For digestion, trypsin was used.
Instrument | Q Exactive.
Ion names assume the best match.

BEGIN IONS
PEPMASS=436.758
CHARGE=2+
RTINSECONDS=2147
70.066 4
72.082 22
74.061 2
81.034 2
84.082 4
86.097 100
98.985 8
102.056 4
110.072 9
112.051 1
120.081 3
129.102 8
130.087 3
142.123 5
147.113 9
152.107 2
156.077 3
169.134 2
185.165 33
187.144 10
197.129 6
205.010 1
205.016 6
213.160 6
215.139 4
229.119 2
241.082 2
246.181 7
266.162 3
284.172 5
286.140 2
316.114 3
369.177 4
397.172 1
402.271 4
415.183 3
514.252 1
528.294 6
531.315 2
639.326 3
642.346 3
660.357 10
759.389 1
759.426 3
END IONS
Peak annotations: 72.08 is imm. V, 84.08 is imm. K-NH3, 86.10 is imm. L/I, 102.06 is imm. E, 129.10 is y1-H2O, 130.09 is y1-NH3, 147.11 is y1, 185.17 is a2, 213.16 is b2, 229.12 is VE internal, 246.18 is y2, 266.16 is y5++, 286.14 is EGV internal, 316.11 is EEG internal, 402.27 is y4, 415.18 is VEEG internal, 531.32 is y5, 642.35 is y6-H2O, 660.36 is y6, 759.43 is y7
Candidate: LVEEGVVK
Certainty: 99%
Calculated monoisotopic mass: 871.5015 Da; Share of listed intensity explained: 72%; Backbone bonds with an ion: 6 of 7; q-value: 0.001; Observed mass: 871.501 Da; Residues whose order the peaks leave open: G5-V6